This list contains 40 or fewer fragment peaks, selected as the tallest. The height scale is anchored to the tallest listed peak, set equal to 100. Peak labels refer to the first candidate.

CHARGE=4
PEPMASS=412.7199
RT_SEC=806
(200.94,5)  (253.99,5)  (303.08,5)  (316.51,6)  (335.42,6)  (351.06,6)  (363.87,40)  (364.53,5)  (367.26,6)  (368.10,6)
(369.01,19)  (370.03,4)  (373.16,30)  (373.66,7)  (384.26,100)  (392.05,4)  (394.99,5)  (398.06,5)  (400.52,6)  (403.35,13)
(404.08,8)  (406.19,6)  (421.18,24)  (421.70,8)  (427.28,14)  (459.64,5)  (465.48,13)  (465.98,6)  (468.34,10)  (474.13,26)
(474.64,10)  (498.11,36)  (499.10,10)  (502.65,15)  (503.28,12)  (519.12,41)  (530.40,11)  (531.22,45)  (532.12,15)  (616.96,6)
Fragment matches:
- y_2+, 303.08
- y_4+, 531.22
- y_8++, 468.34
- y_10+++, 384.26
- y_11+++, 427.28
- b_2+, 253.99
- b_3+, 369.01
- b_4+, 498.11
- b_8++, 474.13
- b_9++, 502.65
- b_11++, 616.96
- b_3+ isotope, 370.03
- b_4+ isotope, 499.10
Ranked matches:
- RPDESKPHGIDIQR, 99%
Modified residues: none
Precursor error: +1.0 ppm
Bonds covered: 9 of 13
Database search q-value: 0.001
Order not fixed by the main ion series: R1-P2, S5-K6, P7-H8, Q13-R14

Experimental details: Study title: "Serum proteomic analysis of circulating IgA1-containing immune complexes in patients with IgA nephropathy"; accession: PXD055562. Experimental condition: organism: Homo sapiens; material: blood serum; extract: polymeric IgA1 fraction. Peptides were produced with trypsin as the protease. These spectra were measured on LTQ Orbitrap Velos. Fragments were measured at unit resolution, so match them within 0.5 m/z.